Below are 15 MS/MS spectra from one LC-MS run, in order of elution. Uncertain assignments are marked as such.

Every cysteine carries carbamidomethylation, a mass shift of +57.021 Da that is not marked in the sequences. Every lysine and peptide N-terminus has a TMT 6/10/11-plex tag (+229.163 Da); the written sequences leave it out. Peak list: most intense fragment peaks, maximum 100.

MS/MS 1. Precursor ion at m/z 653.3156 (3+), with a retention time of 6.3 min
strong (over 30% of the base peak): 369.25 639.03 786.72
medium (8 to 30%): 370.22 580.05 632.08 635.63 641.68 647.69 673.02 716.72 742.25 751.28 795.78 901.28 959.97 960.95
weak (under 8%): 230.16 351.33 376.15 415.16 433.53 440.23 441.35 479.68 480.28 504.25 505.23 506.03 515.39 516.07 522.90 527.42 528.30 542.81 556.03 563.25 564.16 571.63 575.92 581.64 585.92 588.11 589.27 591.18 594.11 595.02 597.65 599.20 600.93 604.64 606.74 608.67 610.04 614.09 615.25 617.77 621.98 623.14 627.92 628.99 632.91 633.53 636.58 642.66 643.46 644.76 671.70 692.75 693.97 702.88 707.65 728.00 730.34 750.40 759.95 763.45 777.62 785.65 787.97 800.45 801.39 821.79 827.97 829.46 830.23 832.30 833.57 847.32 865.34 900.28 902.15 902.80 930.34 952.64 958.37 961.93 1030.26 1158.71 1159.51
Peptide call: DQEQVEAEGESSAPPR (strong)
Monoisotopic mass: 1956.9228 Da
Bonds covered: 6 of 15
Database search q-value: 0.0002
Identified fragments: 369.25 is y3, 370.22 is y3 13C, 440.23 is y4, 527.42 is y5, 528.30 is y5 13C, 580.05 is b8 2+, 647.69 is p-H2O 3+, 673.02 is b10 2+, 716.72 is b11 2+, 751.28 is b12-H2O 2+ or b12-NH3 2+, 786.72 is b13-H2O 2+, 795.78 is b13 2+, 800.45 is y8, 801.39 is y8 13C, 829.46 is b5

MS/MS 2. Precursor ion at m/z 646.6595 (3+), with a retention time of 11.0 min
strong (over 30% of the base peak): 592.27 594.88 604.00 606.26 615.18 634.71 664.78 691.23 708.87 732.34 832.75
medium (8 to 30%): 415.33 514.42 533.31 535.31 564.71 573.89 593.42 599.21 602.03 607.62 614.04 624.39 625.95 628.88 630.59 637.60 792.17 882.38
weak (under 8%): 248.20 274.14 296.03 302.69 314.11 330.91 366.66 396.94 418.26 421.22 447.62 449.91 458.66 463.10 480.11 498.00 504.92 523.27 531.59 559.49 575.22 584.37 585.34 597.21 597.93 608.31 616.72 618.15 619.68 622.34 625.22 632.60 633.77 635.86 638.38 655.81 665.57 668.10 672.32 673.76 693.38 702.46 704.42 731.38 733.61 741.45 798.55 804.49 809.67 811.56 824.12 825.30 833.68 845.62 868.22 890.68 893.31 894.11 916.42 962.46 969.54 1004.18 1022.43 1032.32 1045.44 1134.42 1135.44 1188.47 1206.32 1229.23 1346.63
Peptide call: MTAAQPSETTVGNM[Oxidation]VR (very strong)
Monoisotopic mass: 1936.9549 Da
Bonds covered: 12 of 15
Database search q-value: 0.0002
Identified fragments: 274.14 is y2, 415.33 is b6 2+, 421.22 is y3, 514.42 is b8-H2O 2+, 523.27 is b8 2+, 533.31 is b3, 535.31 is y4, 564.71 is b9-H2O 2+, 573.89 is b9 2+, 575.22 is y5-NH3, 592.27 is y5, 593.42 is y5 13C, 594.88 is y11-H2O 2+, 604.00 is y11 2+, 615.18 is b10-H2O 2+, 624.39 is b10 2+, 664.78 is b11-H2O 2+, 691.23 is y6, 702.46 is b12 2+, 732.34 is b5, 792.17 is y7, 832.75 is b14 2+, 882.38 is b15 2+, 893.31 is y8, 916.42 is b7, 1022.43 is y9, 1045.44 is b8, 1346.63 is b11

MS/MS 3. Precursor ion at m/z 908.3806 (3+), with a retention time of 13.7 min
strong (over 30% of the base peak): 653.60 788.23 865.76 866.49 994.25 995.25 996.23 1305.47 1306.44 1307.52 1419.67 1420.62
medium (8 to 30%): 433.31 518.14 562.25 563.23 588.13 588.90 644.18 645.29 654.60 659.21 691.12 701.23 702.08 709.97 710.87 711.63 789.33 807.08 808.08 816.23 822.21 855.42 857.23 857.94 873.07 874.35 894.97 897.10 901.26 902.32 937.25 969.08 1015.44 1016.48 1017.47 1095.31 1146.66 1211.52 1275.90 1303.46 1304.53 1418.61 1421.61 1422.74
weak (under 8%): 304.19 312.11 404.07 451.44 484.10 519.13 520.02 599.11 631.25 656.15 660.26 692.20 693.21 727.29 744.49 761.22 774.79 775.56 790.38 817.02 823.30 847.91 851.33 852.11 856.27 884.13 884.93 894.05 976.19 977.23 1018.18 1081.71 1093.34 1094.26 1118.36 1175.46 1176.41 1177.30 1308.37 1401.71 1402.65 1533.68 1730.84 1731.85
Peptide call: DANEELNCQDPDVGDMEEEER (very strong)
Monoisotopic mass: 2722.1173 Da
Bonds covered: 15 of 20
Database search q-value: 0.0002
Identified fragments: 304.19 is y2, 433.31 is y3, 562.25 is y4, 631.25 is a4, 644.18 is y11-H2O 2+, 653.60 is y11 2+, 659.21 is b4, 660.26 is b4 13C, 691.12 is y5, 692.20 is y5 13C, 709.97 is b10 2+, 710.87 is y12 2+, 774.79 is y13 2+, 788.23 is b5, 807.08 is b12-H2O 2+, 816.23 is b12 2+, 822.21 is y6, 823.30 is y6 13C, 865.76 is b13 2+, 884.93 is b14-H2O 2+, 894.05 is b14 2+, 901.26 is b6, 902.32 is b6 13C, 937.25 is y7, 994.25 is y8, 1015.44 is b7, 1016.48 is b7 13C, 1093.34 is y9, 1175.46 is b8, 1176.41 is b8 13C, 1303.46 is b9, 1305.47 is y11, 1418.61 is b10

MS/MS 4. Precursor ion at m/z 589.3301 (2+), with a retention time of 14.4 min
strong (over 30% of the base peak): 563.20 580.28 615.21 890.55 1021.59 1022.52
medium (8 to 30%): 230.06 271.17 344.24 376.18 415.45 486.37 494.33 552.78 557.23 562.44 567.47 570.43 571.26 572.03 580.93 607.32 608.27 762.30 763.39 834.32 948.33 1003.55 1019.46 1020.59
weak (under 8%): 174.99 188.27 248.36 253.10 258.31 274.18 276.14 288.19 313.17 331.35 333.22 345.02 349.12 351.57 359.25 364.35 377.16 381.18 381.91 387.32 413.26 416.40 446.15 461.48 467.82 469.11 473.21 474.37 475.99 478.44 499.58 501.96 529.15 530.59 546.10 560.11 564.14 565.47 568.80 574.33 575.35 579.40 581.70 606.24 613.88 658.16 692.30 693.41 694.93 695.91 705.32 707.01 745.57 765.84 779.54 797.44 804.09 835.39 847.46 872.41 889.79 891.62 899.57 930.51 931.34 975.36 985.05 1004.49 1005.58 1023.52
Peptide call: NAAEFQLR (very strong)
Monoisotopic mass: 1176.6454 Da
Bonds covered: 7 of 7
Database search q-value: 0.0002
Identified fragments: 174.99 is y1, 271.17 is y2-NH3, 288.19 is y2, 344.24 is b1, 387.32 is a2, 415.45 is b2, 486.37 is b3, 563.20 is y4, 564.14 is y4 13C, 580.28 is p-H2O 2+, 615.21 is b4, 692.30 is y5, 693.41 is y5 13C, 762.30 is b5, 834.32 is y7, 835.39 is y7 13C, 872.41 is b6-H2O, 890.55 is b6, 891.62 is b6 13C, 1003.55 is b7, 1004.49 is b7 13C

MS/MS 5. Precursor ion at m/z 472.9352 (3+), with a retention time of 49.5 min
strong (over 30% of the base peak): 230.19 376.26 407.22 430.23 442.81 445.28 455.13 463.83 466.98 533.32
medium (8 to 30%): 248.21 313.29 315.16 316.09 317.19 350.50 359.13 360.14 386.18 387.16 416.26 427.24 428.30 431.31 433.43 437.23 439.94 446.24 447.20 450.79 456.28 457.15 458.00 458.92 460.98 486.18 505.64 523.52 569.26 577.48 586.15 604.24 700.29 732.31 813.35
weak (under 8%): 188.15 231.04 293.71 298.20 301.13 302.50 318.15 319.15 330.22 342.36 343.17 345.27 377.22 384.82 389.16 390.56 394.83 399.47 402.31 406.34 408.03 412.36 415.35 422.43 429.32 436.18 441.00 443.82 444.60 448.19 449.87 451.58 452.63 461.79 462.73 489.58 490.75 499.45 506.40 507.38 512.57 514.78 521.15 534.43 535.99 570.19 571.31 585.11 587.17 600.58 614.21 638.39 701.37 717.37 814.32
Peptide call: DLELLASGVDR (very strong)
Monoisotopic mass: 1415.7823 Da
Bonds covered: 6 of 10
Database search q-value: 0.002
Identified fragments: 317.19 is a1, 345.27 is b1, 359.13 is y7 2+, 389.16 is y3, 407.22 is b5 2+, 430.23 is a2, 442.81 is b6 2+, 466.98 is p-H2O 3+, 486.18 is b7 2+, 533.32 is y5, 534.43 is y5 13C, 569.26 is b3-H2O, 570.19 is b3-H2O 13C, 604.24 is y6, 700.29 is b4, 701.37 is b4 13C, 717.37 is y7, 813.35 is b5 or y8-NH3

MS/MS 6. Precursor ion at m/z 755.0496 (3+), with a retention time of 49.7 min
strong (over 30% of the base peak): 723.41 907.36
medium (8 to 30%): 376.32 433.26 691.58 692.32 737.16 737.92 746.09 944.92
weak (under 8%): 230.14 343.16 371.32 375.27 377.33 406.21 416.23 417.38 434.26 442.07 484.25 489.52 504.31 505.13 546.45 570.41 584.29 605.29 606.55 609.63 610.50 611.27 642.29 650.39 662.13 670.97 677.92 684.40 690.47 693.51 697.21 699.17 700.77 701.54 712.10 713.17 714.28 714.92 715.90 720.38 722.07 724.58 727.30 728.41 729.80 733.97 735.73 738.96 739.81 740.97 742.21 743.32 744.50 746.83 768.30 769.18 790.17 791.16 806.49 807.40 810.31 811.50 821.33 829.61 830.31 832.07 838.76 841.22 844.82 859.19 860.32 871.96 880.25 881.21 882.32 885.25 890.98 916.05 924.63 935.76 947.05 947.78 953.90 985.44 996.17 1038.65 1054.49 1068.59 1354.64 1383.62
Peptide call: GDADAMSLDGGYIYTAGK (strong)
Monoisotopic mass: 2262.1244 Da
Bonds covered: 7 of 17
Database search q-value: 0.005
Identified fragments: 376.32 is y1, 377.33 is y1 13C, 433.26 is y2, 434.26 is y2 13C, 504.31 is y3, 605.29 is y4, 691.58 is b12 2+, 737.16 is y12 2+, 768.30 is y5, 769.18 is y5 13C, 790.17 is b6, 791.16 is b6 13C, 907.36 is b16-H2O 2+, 944.92 is b17 2+

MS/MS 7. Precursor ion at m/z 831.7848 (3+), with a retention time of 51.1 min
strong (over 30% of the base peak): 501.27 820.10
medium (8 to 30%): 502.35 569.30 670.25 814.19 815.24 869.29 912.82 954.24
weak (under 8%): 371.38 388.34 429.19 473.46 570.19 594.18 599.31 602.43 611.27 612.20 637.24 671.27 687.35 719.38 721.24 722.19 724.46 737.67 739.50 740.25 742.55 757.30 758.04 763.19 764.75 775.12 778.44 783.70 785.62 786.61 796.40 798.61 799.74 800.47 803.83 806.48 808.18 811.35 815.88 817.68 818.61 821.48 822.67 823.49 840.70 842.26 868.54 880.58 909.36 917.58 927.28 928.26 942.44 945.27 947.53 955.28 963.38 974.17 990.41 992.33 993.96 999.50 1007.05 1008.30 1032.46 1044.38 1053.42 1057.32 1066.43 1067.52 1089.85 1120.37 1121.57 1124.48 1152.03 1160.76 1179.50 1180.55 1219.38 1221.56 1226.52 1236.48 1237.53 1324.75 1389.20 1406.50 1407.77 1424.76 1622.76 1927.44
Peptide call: SALPPPSLQTSEELGSTPTPVR (very strong)
Monoisotopic mass: 2492.3325 Da
Bonds covered: 9 of 21
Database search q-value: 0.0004
Identified fragments: 501.27 is b3, 502.35 is b3 13C, 569.30 is y5, 570.19 is y5 13C, 670.25 is y6, 671.27 is y6 13C, 719.38 is b12 2+, 740.25 is y7-NH3, 757.30 is y7, 796.40 is y8-H2O, 814.19 is y8, 815.24 is y8 13C, 869.29 is b15 2+, 909.36 is y9-H2O, 912.82 is b16 2+, 927.28 is y9, 954.24 is b17-H2O 2+, 992.33 is b8, 1221.56 is b10

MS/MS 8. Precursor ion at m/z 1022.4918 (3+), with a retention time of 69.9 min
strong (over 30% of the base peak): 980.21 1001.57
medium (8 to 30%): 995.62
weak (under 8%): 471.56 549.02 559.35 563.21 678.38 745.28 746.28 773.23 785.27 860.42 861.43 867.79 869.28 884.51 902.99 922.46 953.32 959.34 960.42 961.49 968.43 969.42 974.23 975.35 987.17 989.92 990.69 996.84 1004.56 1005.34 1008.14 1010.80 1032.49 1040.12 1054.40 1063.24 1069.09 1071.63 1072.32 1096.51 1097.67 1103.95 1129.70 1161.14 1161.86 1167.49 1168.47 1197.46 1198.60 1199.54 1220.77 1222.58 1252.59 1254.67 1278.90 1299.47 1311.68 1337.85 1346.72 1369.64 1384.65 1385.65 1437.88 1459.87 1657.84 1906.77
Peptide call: VSM[Oxidation]PICVGATAM[Oxidation]QCMAHVDGELATVR (moderate) or VSM[Oxidation]PICVGATAMQCM[Oxidation]AHVDGELATVR (very weak)
The site of the modification is ambiguous.
Identified fragments (top candidate): 745.28 is y7, 746.28 is y7 13C, 860.42 is y8, 861.43 is y8 13C, 959.34 is y9, 960.42 is y9 13C, 980.21 is y18-H2O 2+, 1054.40 is b17 2+, 1071.63 is b8-H2O, 1096.51 is y10, 1103.95 is b18 2+, 1161.14 is b19 2+

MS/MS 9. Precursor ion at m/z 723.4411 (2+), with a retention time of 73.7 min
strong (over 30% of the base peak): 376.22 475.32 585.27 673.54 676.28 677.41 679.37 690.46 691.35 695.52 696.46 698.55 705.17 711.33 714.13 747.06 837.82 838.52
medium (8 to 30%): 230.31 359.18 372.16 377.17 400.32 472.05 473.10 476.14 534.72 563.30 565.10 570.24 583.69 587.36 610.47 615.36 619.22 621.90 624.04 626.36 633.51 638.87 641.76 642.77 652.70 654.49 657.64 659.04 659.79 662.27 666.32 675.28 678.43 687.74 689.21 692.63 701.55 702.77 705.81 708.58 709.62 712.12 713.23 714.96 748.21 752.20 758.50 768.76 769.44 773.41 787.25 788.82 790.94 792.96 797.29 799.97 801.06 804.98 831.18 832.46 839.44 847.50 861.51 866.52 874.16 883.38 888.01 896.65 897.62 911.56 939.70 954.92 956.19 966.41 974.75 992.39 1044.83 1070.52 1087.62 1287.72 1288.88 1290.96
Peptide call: EILIAWDK (strong)
Monoisotopic mass: 1444.8695 Da
Bonds covered: 6 of 7
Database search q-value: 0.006
Identified fragments: 359.18 is b1, 376.22 is y1, 377.17 is y1 13C, 585.27 is b3, 677.41 is y3, 678.43 is y3 13C, 698.55 is b4, 714.13 is p-H2O 2+, 769.44 is b5, 861.51 is y5, 974.75 is y6, 1070.52 is b7, 1087.62 is y7

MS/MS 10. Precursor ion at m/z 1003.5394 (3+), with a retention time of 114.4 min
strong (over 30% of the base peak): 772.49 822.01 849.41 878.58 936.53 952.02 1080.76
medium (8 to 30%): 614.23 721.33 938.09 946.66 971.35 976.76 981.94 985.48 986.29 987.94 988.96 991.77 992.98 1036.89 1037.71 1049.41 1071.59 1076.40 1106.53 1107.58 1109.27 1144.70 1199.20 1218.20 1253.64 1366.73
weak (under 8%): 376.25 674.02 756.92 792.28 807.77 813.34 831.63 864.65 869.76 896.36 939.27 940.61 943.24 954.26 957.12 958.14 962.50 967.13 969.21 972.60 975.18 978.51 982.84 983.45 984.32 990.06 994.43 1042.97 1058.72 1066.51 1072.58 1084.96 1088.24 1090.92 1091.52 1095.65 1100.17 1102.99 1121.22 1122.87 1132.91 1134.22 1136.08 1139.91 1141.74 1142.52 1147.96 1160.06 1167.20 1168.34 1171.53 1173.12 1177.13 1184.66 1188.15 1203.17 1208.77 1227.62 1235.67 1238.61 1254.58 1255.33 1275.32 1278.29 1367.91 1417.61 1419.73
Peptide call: LRGETVQVDTTNVLFVASGAFNGLDR (very strong)
Monoisotopic mass: 3007.5930 Da
Bonds covered: 10 of 25
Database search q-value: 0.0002
Identified fragments: 614.23 is b9 2+, 721.33 is y6, 772.49 is b12 2+, 822.01 is b13 2+, 849.41 is y8, 878.58 is b14 2+, 936.53 is y9, 952.02 is b15 2+, 1071.59 is b18-H2O 2+, 1080.76 is b18 2+, 1095.65 is b8-NH3, 1106.53 is y11, 1107.58 is y11 13C, 1109.27 is b19 2+, 1144.70 is b20 2+, 1218.20 is b21 2+ or y23-H2O 2+, 1235.67 is y12-H2O, 1253.64 is y12, 1254.58 is y12 13C, 1275.32 is b22 2+, 1366.73 is y13, 1367.91 is y13 13C

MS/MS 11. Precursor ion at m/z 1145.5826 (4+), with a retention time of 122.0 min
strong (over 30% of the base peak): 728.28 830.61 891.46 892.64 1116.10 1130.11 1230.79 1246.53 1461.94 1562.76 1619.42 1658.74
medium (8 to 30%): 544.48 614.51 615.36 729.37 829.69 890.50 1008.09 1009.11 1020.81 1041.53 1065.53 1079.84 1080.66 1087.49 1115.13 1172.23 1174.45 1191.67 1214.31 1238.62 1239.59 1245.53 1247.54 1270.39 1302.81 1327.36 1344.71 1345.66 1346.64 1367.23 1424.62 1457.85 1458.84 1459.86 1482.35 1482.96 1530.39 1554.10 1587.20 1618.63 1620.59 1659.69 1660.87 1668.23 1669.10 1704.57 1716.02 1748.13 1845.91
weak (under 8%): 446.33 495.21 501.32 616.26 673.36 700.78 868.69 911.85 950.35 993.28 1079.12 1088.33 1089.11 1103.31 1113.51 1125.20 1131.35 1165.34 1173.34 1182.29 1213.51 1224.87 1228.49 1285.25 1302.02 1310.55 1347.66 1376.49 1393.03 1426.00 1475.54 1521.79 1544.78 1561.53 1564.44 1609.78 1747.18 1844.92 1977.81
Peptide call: ALSGGLYPVSAVLCDDEIM[Oxidation]LTIKPGEHGSTYGGNPLGCR (very strong)
Monoisotopic mass: 4578.2963 Da
Bonds covered: 14 of 38
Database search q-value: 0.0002
Identified fragments: 501.32 is b3, 544.48 is b9 2+, 728.28 is b6, 729.37 is b6 13C, 829.69 is y16 2+, 830.61 is y8 or y21 3+, 868.69 is y22 3+, 891.46 is b7, 892.64 is b7 13C, 993.28 is y9, 1041.53 is y26 3+, 1087.49 is b9, 1088.33 is b9 13C, 1172.23 is y20 2+, 1174.45 is b10, 1238.62 is y12, 1239.59 is y12 13C, 1245.53 is b11 or y21 2+, 1302.02 is y22 2+, 1344.71 is b12, 1424.62 is y24 2+, 1457.85 is b13, 1618.63 is y27 2+, 1658.74 is y16, 1659.69 is y16 13C, 1668.23 is y28 2+, 1844.92 is y32 2+

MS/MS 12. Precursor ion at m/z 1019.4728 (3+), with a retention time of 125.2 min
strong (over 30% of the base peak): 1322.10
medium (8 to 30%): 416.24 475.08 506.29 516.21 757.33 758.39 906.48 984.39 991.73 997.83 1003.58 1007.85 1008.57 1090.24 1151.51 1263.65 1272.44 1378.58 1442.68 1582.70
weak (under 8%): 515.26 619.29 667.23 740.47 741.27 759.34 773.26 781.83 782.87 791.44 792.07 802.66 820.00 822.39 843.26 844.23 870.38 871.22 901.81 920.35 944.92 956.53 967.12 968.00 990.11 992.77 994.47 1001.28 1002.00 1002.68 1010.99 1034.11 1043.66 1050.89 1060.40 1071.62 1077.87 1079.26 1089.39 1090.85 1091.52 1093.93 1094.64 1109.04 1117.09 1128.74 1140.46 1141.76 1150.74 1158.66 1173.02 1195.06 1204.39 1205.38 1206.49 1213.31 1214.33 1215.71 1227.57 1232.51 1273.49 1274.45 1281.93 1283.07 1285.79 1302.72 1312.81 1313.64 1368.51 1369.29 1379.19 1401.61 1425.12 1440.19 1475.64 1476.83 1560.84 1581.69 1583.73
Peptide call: FSYDTFVDYDVDEDDMINQVLQR (strong)
Monoisotopic mass: 3055.3960 Da
Bonds covered: 8 of 22
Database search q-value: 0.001
Identified fragments: 416.24 is y3, 515.26 is y4, 757.33 is y6, 758.39 is y6 13C, 843.26 is b5, 870.38 is y7, 984.39 is y16 2+ or y8-NH3, 1089.39 is b7, 1204.39 is b8, 1205.38 is b8 13C, 1475.64 is y12, 1476.83 is y12 13C, 1581.69 is b11

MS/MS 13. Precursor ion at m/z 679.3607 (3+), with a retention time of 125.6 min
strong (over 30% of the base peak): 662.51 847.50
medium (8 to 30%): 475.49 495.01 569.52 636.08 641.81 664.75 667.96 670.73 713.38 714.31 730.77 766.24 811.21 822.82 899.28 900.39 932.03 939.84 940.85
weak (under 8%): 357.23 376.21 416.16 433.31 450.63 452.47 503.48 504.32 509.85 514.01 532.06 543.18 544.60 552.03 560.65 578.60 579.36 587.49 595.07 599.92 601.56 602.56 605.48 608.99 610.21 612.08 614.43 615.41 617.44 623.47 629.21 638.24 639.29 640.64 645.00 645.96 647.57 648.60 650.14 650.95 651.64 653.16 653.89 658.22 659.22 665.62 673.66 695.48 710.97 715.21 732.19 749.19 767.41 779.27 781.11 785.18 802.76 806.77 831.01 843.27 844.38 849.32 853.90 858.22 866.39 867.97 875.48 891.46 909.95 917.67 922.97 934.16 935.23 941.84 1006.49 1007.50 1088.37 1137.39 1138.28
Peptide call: FTCPLTGMWPINTLR (strong)
Monoisotopic mass: 2035.0586 Da
Bonds covered: 5 of 14
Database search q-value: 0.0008
Identified fragments: 475.49 is b6 2+, 495.01 is b7-H2O 2+, 569.52 is b8 2+, 638.24 is b3, 662.51 is b9 2+, 713.38 is y6, 899.28 is y7, 1006.49 is b7, 1007.50 is b7 13C

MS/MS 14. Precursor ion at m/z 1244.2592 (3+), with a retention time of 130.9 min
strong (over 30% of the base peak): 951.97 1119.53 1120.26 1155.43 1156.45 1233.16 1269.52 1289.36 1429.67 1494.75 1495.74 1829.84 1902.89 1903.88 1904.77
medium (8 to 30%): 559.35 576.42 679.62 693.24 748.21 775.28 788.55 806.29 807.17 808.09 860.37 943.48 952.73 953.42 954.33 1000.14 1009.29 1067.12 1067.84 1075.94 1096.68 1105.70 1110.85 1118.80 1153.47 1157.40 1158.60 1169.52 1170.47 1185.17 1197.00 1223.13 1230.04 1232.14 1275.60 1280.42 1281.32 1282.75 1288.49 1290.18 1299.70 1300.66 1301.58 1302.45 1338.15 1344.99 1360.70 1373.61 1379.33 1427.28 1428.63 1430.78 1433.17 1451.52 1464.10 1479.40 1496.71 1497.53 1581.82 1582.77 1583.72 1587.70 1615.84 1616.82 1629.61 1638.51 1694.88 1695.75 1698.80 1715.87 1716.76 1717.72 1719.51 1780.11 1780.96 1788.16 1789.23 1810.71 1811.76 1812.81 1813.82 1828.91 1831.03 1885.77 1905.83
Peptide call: DFNSIFSEMGAWTLPSHSPELPGPESETPGER (strong)
Monoisotopic mass: 3729.7460 Da
Bonds covered: 15 of 31
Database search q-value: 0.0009
Identified fragments: 559.35 is y5, 693.24 is b4, 775.28 is y7, 806.29 is b5, 807.17 is b5 13C, 860.37 is y16 2+, 951.97 is y18 2+, 953.42 is b6, 954.33 is b6 13C, 1075.94 is b17 2+, 1119.53 is b18 2+, 1155.43 is y11, 1169.52 is b8, 1170.47 is b8 13C, 1223.13 is b20-H2O 2+, 1232.14 is b20 2+, 1288.49 is b21 2+, 1300.66 is b9, 1428.63 is b11, 1494.75 is y14, 1581.82 is y15, 1715.87 is b13, 1828.91 is b14, 1885.77 is y18-NH3, 1902.89 is y18, 1903.88 is y18 13C

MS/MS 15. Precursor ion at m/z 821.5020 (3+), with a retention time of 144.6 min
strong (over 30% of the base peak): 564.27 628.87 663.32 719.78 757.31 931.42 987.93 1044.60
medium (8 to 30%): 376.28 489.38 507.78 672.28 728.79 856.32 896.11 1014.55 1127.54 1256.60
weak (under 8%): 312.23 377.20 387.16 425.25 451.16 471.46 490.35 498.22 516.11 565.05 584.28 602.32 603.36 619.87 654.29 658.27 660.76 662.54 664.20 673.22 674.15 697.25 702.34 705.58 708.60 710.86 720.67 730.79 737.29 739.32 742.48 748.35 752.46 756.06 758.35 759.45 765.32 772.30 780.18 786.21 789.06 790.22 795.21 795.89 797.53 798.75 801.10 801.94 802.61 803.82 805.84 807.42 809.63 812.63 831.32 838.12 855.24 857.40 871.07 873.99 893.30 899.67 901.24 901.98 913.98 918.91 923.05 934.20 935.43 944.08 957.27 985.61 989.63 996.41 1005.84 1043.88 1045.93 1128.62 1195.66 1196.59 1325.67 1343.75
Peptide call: LAEALEPELPLALAEAILK (strong)
Monoisotopic mass: 2461.4813 Da
Bonds covered: 6 of 18
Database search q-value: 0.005
Identified fragments: 376.28 is y1, 377.20 is y1 13C, 489.38 is y2, 490.35 is y2 13C, 602.32 is y3, 802.61 is y5, 856.32 is b6, 857.40 is b6 13C, 931.42 is b16 2+, 987.93 is b17 2+, 1044.60 is b18 2+, 1195.66 is b9

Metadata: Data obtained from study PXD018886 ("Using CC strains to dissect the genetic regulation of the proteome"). organism=Mus musculus. Conditions of this sample: material: liver; strain: Collaborative Cross inbred strains (mixed); mixed: 10 Collaborative Cross mice of both sexes plus pooled reference channel. The digestion used trypsin. Acquisition: CID on Orbitrap Fusion Lumos. Fragment tolerance: 0.5 m/z.